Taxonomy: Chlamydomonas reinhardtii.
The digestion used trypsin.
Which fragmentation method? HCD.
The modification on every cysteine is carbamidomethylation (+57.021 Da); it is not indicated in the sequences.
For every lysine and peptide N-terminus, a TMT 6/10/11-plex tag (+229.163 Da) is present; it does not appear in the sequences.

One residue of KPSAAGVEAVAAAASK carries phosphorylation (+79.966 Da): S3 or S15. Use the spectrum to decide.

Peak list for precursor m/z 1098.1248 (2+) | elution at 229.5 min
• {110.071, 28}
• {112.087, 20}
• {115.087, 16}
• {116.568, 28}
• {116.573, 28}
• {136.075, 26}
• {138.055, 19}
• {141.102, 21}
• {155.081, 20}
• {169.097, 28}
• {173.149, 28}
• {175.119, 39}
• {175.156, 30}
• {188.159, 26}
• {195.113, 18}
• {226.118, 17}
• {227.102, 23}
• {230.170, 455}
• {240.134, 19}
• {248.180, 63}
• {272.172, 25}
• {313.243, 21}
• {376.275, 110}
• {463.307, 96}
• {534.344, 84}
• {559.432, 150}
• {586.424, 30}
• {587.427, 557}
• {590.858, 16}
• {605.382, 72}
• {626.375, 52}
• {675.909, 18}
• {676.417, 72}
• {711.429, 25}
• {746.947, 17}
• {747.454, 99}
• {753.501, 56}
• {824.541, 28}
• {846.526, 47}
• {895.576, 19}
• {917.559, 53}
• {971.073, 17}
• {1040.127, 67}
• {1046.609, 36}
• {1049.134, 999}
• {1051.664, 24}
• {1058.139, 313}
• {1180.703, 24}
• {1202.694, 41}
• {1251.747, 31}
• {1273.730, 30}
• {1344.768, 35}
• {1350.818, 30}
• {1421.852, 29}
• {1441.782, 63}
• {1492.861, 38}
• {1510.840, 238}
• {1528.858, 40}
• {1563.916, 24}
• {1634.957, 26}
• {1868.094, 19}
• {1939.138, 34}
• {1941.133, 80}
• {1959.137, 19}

The assignment to S3 agrees with y2 at 463.307, y3 at 534.344 and y4 at 605.382, while the assignment to S15 does not. It sits on S3: KPS(+79.97)AAGVEAVAAAASK.

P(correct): 99%
Assignments:
376.275	y1
463.307	y2
534.344	y3
605.382	y4
676.417	y5
747.454	y6
846.526	y7
917.559	y8
1046.609	y9
1202.694	y11
1273.730	y12
1344.768	y13
587.427	b1
1510.840	y15-H3PO4
753.501	b3-H3PO4
824.541	b4-H3PO4
895.576	b5-H3PO4
1051.664	b7-H3PO4
1180.703	b8-H3PO4
590.858	b8-H3PO4²⁺
1251.747	b9-H3PO4
626.375	b9-H3PO4²⁺
1350.818	b10-H3PO4
675.909	b10-H3PO4²⁺
1421.852	b11-H3PO4
711.429	b11-H3PO4²⁺
746.947	b12-H3PO4²⁺
1563.916	b13-H3PO4
1634.957	b14-H3PO4
559.432	a1
1049.134	prec-H3PO4²⁺
230.170	cleaved tag